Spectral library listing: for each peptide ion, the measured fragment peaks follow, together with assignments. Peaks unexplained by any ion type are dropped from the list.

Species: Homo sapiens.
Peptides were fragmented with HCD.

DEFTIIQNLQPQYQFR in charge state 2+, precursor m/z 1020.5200
BEGIN PEAKS
120.081: 5 (immonium F),
136.077: 3 (immonium Y),
175.118: 4 (y1),
242.151: 3 (int(IQ)),
245.078: 17 (b2),
322.187: 4 (y2),
392.146: 7 (b3),
450.253: 5 (y3),
475.183: 46 (b4-H2O),
493.194: 18 (b4),
588.265: 23 (b5-H2O),
606.273: 5 (b5),
719.348: 6 (b6),
838.420: 100 (y6),
966.478: 29 (y7),
1079.568: 9 (y8),
1193.603: 22 (y9),
1321.673: 28 (y10),
1434.743: 23 (y11)
END PEAKS
Estimated probability: 90%

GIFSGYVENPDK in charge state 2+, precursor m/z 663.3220
BEGIN PEAKS
102.056: 3 (immonium E),
120.081: 100 (immonium F),
129.103: 16 (y1-H2O),
130.087: 6 (y1-NH3),
136.076: 38 (immonium Y),
143.118: 56 (a2),
147.113: 13 (y1),
171.113: 17 (b2),
185.093: 2 (int(PD-CO)),
193.098: 13 (int(GY-CO)),
201.124: 3 (int(VE-CO)),
207.113: 14 (int(FS-CO)),
213.087: 4 (int(PD)),
216.099: 2 (int(EN-CO)),
221.092: 3 (int(GY)),
229.118: 3 (int(VE)),
235.109: 11 (int(FS)),
244.095: 2 (int(EN)),
244.130: 2 (y2-H2O),
262.141: 4 (y2),
274.119: 5 (int(FSG-H2O)),
292.129: 3 (int(FSG)),
308.126: 6 (int(SGY)),
318.182: 4 (b3),
320.163: 2 (int(GYV)),
341.146: 2 (int(ENP)),
341.186: 4 (y3-H2O),
343.161: 3 (int(VEN)),
359.194: 32 (y3),
407.193: 3 (int(SGYV)),
456.211: 6 (y4-NH3),
473.237: 17 (y4),
584.266: 4 (y5-H2O),
602.279: 12 (y5),
701.347: 16 (y6),
864.411: 8 (y7),
921.433: 23 (y8),
990.462: 2 (y9-H2O),
1008.466: 28 (y9),
1155.535: 10 (y10)
END PEAKS
Estimated probability: 99%

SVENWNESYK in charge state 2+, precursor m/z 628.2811
BEGIN PEAKS
129.102: 2 (y1-H2O),
130.086: 2 (y1-NH3),
147.113: 7 (y1),
159.113: 100 (a2),
187.107: 36 (b2),
226.081: 3 (int(EN-H2O)),
244.093: 3 (int(EN)),
310.174: 3 (y2),
316.148: 3 (b3),
397.207: 14 (y3),
526.249: 8 (y4),
619.770: 4 (parent-NH3(2+)),
640.294: 23 (y5),
826.369: 28 (y6),
940.415: 28 (y7),
1051.441: 9 (y8-H2O),
1069.456: 56 (y8)
END PEAKS
Estimated probability: 99%

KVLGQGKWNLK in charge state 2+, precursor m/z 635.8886
BEGIN PEAKS
101.071: 2 (immonium Q),
101.108: 7 (a1),
129.102: 100 (y1-H2O),
130.086: 6 (y1-NH3),
147.113: 14 (y1),
171.114: 2 (int(LG)),
185.164: 1 (int(VL-CO)),
186.124: 2 (int(GK)),
200.175: 6 (a2),
210.160: 5 (b2-H2O),
211.144: 5 (b2-NH3),
213.160: 1 (int(VL)),
228.171: 8 (b2),
260.198: 9 (y2),
299.170: 2 (int(LGQ)),
313.260: 2 (a3),
323.243: 5 (b3-H2O),
341.254: 10 (b3),
374.240: 5 (y3),
398.277: 2 (b4),
465.759: 2 (y8(2+)),
466.262: 2 (y8(2+) 13C),
497.779: 1 (b9-NH3(2+)),
509.307: 2 (b5-NH3),
522.304: 32 (y9(2+)),
526.334: 5 (b5),
554.324: 1 (b10-NH3(2+)),
560.318: 12 (y4),
562.829: 4 (b10(2+)),
563.329: 6 (y10-NH3(2+)),
571.841: 12 (y10(2+)),
583.354: 2 (b6),
626.876: 7 (parent-H2O(2+)),
627.378: 21 (parent-NH3(2+)),
688.412: 2 (y5),
711.448: 5 (b7),
745.438: 16 (y6),
856.465: 4 (y7-NH3),
873.494: 3 (y7),
913.483: 5 (y8-NH3),
930.516: 37 (y8),
1011.569: 7 (b9),
1026.575: 6 (y9-NH3),
1043.600: 55 (y9),
1107.620: 1 (b10-NH3),
1124.660: 4 (b10),
1125.644: 5 (y10-NH3),
1142.667: 19 (y10)
END PEAKS
Estimated probability: 99%